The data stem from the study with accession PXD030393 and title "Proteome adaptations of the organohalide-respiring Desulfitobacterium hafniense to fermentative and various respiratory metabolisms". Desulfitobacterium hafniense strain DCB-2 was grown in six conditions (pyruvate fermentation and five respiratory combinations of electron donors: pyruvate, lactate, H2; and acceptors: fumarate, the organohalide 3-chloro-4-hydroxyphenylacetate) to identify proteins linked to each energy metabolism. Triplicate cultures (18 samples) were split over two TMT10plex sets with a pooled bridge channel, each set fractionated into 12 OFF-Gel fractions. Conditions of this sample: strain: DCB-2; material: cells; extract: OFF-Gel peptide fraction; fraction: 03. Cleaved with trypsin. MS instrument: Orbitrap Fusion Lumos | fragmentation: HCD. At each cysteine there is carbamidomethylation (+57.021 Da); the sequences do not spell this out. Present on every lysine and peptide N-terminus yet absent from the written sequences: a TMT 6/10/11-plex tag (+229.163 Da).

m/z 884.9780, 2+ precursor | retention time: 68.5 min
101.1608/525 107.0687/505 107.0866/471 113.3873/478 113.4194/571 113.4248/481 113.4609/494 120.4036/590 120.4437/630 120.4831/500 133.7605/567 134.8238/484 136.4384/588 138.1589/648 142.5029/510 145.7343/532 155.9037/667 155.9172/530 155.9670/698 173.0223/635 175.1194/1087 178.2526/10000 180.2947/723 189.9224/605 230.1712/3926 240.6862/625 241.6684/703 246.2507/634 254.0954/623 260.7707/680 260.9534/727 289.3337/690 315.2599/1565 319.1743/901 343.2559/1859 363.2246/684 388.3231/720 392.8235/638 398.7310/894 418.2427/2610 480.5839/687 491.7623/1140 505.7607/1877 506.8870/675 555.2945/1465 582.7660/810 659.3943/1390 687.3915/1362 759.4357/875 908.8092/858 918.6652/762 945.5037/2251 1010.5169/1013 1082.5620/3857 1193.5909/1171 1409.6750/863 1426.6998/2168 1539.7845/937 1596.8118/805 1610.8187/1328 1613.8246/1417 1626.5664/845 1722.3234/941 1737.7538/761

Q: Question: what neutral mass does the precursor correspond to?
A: 1767.941 Da, i.e. (m/z − 1.00728) × 2.

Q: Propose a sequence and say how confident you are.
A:
1. ITNEHGEVLEVGSR (very high, 99%)

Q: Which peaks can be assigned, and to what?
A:
intact tag	230.1712
y10	1082.5620
y4	418.2427
y9	945.5037
y13	1426.6998
b7²⁺	505.7607
b1	343.2559
a1	315.2599
b8²⁺	555.2945
a4	659.3943
b4	687.3915
y11-H2O	1193.5909
y1	175.1194
b7	1010.5169
y3	319.1743
y7	759.4357
y13-NH3	1409.6750